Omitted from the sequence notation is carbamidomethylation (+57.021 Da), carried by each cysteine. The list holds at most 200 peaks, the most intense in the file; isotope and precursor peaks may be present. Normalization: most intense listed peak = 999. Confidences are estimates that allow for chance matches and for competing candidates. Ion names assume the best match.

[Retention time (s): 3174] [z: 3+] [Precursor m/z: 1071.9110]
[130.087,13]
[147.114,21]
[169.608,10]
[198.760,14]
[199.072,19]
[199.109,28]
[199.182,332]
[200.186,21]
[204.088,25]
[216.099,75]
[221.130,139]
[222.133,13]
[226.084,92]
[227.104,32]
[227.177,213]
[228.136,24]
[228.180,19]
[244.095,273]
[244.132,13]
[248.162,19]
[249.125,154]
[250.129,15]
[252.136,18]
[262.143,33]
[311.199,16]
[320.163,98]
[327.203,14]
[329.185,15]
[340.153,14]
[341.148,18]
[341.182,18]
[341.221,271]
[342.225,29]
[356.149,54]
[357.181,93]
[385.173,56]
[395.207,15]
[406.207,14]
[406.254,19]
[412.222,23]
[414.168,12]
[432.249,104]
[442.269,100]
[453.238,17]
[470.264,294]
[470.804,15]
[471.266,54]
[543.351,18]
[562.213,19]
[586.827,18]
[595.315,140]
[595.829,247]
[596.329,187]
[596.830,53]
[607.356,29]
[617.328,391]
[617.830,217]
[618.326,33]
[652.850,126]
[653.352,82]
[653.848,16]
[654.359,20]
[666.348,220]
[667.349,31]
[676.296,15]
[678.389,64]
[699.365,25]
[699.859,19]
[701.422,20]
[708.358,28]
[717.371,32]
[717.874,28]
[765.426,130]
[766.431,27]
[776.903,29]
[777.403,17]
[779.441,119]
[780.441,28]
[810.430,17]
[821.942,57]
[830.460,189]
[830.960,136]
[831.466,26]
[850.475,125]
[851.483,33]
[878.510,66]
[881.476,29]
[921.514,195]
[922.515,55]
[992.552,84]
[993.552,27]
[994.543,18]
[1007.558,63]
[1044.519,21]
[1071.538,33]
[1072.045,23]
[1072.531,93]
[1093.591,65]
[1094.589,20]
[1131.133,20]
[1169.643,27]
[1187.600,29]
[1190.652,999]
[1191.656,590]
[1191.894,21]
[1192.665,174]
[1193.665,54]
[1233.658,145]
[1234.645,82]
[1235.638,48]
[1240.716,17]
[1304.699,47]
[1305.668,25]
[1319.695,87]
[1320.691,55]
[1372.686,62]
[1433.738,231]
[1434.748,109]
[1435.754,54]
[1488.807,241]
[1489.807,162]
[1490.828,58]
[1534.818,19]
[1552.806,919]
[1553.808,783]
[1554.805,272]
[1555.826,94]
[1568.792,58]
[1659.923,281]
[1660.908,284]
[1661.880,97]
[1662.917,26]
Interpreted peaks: y1 (147.114), y2 (262.143), y4 (432.249), y5 (595.315), y6 (666.348), y7 (779.441), y8 (850.475), y9 (921.514), y10 (992.552), y11 (1093.591), y12 (1190.652), y12^2 (595.829), y13 (1319.695), y14 (1433.738), y14^2 (717.371), y16 (1659.923), y16^2 (830.460), b2 (216.099), y1-NH3 (130.087), y2-H2O (244.132), y12-H2O^2 (586.827), y16-NH3^2 (821.942), DAG internal (244.095), LNV internal (327.203), NEP internal (341.148), PTAA internal (341.182), IIN internal (341.221), INE internal (357.181), PTAAA internal (412.222), IINE internal (470.264), IIN internal+i (342.225), IINE internal+i (471.266), y12^2+i (596.329), y12^2+2i (596.830), y6+i (667.349), y14^2+i (717.874), y7+i (780.441), y16^2+i (830.960), y16^2+2i (831.466), y8+i (851.483), y9+i (922.515), y10+i (993.552), y11+i (1094.589), y12+i (1191.656), y12+2i (1192.665), y12+3i (1193.665), y13+i (1320.691), y14+i (1434.748), y14+2i (1435.754)
Sequence: [+43.0058]-ATKDAGTITGLNVLRIINEPTAAAIAYGLDK, 85%
Modified residues: carbamylation on the N-terminus | Calculated monoisotopic mass: 3212.7405 Da | Mass error: -9.1 ppm | Protein match: Heat shock-related 70 kDa protein 2 (HSPA2, P54652) | Residues: 158-188 | Species: Homo sapiens | Precursor neutral mass: 3212.711 Da | Residues the ladder does not order: A1-T2, K3-R15, G28-L29

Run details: The material is from Homo sapiens. Precursor fragmentation: HCD.